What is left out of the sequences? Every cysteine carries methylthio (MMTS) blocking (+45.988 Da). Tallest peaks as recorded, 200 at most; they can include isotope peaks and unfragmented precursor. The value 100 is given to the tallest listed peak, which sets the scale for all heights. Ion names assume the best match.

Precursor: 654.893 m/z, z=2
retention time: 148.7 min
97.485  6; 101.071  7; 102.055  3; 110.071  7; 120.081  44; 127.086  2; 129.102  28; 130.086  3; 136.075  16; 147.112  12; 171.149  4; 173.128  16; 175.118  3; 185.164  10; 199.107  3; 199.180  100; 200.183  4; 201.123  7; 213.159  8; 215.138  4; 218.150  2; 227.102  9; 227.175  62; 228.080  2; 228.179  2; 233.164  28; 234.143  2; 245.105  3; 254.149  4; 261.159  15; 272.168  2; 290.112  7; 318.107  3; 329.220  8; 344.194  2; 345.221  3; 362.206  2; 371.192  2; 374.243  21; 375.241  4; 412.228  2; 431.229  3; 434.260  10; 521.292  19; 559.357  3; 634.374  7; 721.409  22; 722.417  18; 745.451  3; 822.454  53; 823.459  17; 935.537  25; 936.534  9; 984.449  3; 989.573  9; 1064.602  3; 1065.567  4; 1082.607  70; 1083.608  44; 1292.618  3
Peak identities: y1 +K at 147.112, y4 +SSL at 434.260, y5 +S at 521.292, y6 +I at 634.374, y7 +S at 721.409, y8 +T at 822.454, y9 +L at 935.537, y10 +F at 1082.607, b2 +II at 227.175, b3 +F at 374.243, y1-H2O at 129.102, y1-NH3 at 130.086, y3-H2O at 329.220, y10-H2O at 1064.602, a2 at 199.180, int. SI-CO at 173.128, int. SI at 201.123, int. LT at 215.138, int. IF-CO at 233.164, int. IF at 261.159, int. FLT-H2O at 344.194, int. FLT at 362.206, F immonium at 120.081, a2 isotope at 200.183, b2 isotope at 228.179, y7 isotope at 722.417, y8 isotope at 823.459, y9 isotope at 936.534, y10 isotope at 1083.608
Candidate sequences:
* IIFLTSISSSLK	0.99
Molecular formula: C61H105N13O18
Matched intensity: 82%
Taxon: Saccharomyces cerevisiae
Neutral mass: 1307.771 Da
Residues the ladder does not order: S9-L11

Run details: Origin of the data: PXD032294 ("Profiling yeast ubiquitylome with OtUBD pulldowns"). The analysed material came from Saccharomyces cerevisiae. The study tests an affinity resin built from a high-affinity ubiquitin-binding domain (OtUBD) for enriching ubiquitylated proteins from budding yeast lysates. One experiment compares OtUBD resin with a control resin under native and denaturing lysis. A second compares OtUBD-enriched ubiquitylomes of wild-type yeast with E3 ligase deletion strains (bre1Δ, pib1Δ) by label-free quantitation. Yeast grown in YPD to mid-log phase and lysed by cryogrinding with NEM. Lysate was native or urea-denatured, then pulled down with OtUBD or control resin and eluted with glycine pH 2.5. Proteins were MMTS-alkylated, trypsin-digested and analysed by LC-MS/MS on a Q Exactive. Digest: trypsin. Spectra were acquired on Q Exactive.